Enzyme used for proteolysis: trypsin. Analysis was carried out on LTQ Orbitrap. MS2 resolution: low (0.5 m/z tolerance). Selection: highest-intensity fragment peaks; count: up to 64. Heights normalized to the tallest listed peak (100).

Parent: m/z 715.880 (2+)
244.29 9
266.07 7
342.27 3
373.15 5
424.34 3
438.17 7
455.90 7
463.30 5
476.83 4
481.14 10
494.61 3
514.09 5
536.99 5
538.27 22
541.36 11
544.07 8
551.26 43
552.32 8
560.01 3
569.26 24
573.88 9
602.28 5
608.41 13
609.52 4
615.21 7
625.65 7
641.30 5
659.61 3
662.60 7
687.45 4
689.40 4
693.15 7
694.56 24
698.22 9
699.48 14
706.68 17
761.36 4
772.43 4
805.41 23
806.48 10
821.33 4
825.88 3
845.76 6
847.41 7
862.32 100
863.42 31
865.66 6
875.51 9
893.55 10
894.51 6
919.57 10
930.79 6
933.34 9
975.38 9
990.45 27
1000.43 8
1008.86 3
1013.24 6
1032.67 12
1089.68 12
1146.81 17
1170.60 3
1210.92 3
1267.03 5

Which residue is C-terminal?
It is lysine (K).

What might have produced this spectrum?
* GGGLGGGIGPGIGGGYGK (0.99)

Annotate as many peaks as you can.
y10 862.32, b8-H2O 551.26, y10 isotope 863.42, b8 569.26, y9 805.41, y6 538.27, precursor-H2O^2 706.68, y14 1146.81, b9-H2O 608.41, y13 1089.68, y12 1032.67, a8 541.36, y5 481.14, y9 isotope 806.48, b12 893.55, b12-H2O 875.51, y14^2 573.88, y11 975.38, b8-H2O isotope 552.32, b7-H2O 438.17, b12 isotope 894.51, y5-H2O 463.30, y17^2 687.45, b9-H2O isotope 609.52, b5 342.27, y4 424.34

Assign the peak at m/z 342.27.
The ion observed at m/z 342.27 is b5. It represents the first 5 residues (GGGLG), charge 1+.

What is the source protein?
Glycin-rich protein (Os07g0440100, A0A0P0X5R8), residues 154 to 171.

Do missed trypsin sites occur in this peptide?
Zero missed sites.